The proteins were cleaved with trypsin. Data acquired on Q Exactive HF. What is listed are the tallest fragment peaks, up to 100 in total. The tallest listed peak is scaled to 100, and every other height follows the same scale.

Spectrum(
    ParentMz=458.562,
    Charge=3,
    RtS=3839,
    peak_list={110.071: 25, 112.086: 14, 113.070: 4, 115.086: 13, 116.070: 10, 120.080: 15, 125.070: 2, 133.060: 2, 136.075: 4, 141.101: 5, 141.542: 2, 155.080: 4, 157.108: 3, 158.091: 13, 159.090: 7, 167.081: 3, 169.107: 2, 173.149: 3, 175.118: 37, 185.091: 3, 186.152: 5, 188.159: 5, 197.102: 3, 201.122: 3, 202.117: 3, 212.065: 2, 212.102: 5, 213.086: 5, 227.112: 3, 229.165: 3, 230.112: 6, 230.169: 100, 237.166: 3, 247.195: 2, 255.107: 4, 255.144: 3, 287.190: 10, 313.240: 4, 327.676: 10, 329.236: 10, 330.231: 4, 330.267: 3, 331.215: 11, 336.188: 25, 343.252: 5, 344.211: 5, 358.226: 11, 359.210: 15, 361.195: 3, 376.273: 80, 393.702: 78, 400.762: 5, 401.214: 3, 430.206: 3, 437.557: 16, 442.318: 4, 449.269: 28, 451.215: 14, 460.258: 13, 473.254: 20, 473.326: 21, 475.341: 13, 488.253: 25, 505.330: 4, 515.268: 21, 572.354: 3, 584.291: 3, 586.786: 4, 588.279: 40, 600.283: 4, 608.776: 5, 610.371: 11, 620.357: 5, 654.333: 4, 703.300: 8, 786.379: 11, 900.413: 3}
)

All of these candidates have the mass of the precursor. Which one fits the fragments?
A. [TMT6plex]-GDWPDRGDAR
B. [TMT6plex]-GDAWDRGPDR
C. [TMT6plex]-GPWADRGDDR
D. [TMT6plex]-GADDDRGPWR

Result: D, [TMT6plex]-GADDDRGPWR. Matched b and y ions by option: 5 for A, 5 for B, 3 for C and 13 for D.

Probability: 99%
Labelled peaks: {"Imm-R-NH3": 112.09, "y1-H2O": 157.11, "y1-NH3": 158.09, "Imm-W": 159.09, "y1": 175.12, "intact tag": 230.17, "b1": 287.19, "y5-NH3(2+)": 327.68, "a2": 330.23, "y5(2+)": 336.19, "b2": 358.23, "y2": 361.20, "y6(2+)": 393.70, "b6(2+)": 430.21, "y7(2+)": 451.22, "b3": 473.25, "y4": 515.27, "b4": 588.28, "b9(2+)": 600.28, "b5": 703.30}